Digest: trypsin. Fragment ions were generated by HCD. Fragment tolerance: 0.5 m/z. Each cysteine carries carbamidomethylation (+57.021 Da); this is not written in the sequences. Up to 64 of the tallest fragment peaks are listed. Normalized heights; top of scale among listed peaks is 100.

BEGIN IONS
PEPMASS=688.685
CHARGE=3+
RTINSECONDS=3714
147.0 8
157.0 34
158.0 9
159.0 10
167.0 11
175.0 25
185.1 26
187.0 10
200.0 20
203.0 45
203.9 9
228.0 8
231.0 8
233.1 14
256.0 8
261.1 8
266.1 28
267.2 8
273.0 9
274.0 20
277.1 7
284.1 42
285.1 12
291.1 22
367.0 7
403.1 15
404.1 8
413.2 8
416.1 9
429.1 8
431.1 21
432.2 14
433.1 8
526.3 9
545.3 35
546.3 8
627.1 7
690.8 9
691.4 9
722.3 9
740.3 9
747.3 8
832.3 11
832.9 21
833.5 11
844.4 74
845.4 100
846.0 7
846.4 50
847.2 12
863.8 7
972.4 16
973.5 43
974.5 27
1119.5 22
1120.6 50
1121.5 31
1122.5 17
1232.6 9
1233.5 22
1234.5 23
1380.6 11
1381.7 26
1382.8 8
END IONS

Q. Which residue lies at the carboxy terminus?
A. It is arginine (R).

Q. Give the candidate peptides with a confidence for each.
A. SDAQPSVFLFKPSDEQLR (99%)

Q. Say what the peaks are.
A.
416.1	y3+
545.3	y4+
747.3	y6+
844.4	y7+
972.4	y8+
1119.5	y9+
1232.6	y10+
690.8	y11++
740.3	y12++
203.0	b2+
274.0	b3+
832.3	b8+
157.0	y1-H2O+
185.1	b2-H2O+
256.0	b3-H2O+
175.0	y1+ or a2+
546.3	y4+ M+1